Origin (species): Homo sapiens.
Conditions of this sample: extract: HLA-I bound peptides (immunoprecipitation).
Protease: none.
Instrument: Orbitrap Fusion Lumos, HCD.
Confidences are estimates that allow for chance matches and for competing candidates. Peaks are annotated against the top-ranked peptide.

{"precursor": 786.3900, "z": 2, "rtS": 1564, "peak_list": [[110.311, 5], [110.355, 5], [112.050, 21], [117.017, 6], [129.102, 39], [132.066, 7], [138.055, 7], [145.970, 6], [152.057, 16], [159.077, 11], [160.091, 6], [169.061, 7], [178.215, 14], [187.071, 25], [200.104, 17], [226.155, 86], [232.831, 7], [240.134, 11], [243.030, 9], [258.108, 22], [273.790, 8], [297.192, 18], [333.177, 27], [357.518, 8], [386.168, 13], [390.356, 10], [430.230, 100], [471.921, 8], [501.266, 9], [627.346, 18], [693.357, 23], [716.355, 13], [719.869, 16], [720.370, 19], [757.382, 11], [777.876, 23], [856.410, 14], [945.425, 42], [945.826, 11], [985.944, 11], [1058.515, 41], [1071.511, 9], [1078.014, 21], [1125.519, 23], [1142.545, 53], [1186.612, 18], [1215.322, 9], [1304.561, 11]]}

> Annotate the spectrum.
333.177	y3 +KAD
430.230	y4 +P
501.266	y5 +A
716.355	y7 +SQ
945.425	y9 +ND
1058.515	y10 +L
1186.612	y11 +K
693.357	y13^2 +AQ
187.071	b2 +GE
258.108	b3 +A
386.168	b4 +Q
627.346	b6 +KL
856.410	b8 +ND
1071.511	b10 +SQ
1142.545	b11 +A
719.869	b14^2 +PKA
169.061	b2-H2O
1125.519	b11-NH3
159.077	a2
777.876	p-NH3^2
200.104	AQ internal
226.155	PK internal
297.192	APK internal
720.370	b14^2 iso1

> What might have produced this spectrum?
GEAQKLNDSQAPKAD
Confidence: 0.99

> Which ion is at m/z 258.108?
m/z 258.108, ion b3, the first 3 residues (GEA), charge 1+.